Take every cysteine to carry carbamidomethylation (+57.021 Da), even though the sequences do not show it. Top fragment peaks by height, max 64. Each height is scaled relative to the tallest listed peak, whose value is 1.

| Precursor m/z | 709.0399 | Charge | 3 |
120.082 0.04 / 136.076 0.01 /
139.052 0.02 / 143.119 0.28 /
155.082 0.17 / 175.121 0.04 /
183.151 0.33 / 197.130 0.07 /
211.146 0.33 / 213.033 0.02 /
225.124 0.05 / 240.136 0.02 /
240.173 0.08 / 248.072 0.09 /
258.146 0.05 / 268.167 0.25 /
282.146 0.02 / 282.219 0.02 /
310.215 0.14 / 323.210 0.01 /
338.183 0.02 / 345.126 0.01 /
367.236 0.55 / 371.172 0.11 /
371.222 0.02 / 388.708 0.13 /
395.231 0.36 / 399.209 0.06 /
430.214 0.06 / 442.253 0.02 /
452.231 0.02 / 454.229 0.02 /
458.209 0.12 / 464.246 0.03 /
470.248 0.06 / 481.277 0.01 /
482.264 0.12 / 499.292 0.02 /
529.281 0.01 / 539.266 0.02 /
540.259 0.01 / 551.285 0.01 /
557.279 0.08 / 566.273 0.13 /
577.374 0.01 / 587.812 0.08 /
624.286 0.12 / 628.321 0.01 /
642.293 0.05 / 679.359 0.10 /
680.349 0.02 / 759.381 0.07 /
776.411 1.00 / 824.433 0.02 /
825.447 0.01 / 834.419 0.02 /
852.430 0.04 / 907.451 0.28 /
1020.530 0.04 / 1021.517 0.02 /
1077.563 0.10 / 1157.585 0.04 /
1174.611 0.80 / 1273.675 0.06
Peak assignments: {"175.121": "y1 +R", "338.183": "y2 +Y", "452.231": "y3 +N", "566.273": "y4 +N", "679.359": "y5 +I", "776.411": "y6 +P", "388.708": "y6^2", "907.451": "y7 +M", "454.229": "y7^2", "1020.530": "y8 +I", "1077.563": "y9 +G", "1174.611": "y10 +P", "587.812": "y10^2", "1273.675": "y11 +V", "225.124": "b2 +[Gln->pyro-Glu]-QI", "282.146": "b3 +G", "395.231": "b4 +I", "482.264": "b5 +S", "642.293": "b6 +C", "852.430": "b8 +PI", "759.381": "y6-NH3", "1157.585": "y10-NH3", "464.246": "b5-H2O", "624.286": "b6-H2O", "834.419": "b8-H2O", "197.130": "a2", "367.236": "a4", "824.433": "a8", "155.082": "int. PG", "183.151": "int. PI-CO", "211.146": "int. PI", "240.136": "int. GIS-H2O", "248.072": "int. SC", "258.146": "int. GIS", "268.167": "int. PGI", "310.215": "int. PIV", "345.126": "int. SCP", "399.209": "int. PGIM", "458.209": "int. ISCP", "470.248": "int. CPIV", "577.374": "int. PIVPGI", "136.076": "imm(Y)"}
Suggested sequence: [Gln->pyro-Glu]-QIGISCPIVPGIMPINNYR
Probability: 0.99
PTMs: cyclisation to pyroglutamate on the N-terminus; Chemical formula: C95H153N25O26S2; Calculated monoisotopic mass: 2124.0860 Da; Explained intensity: 87%; Cleavages seen: 16 of 18; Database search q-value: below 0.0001

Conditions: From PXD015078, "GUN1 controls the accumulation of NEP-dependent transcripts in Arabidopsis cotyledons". Biological source: Arabidopsis thaliana. Experimental condition: strain: Col-0; genotype: wild type; material: seedlings (cotyledons); treatment: lincomycin; time: 6 days after sowing; extract: soluble protein fraction. The protein sample was treated with trypsin for digestion. MS used: Q Exactive.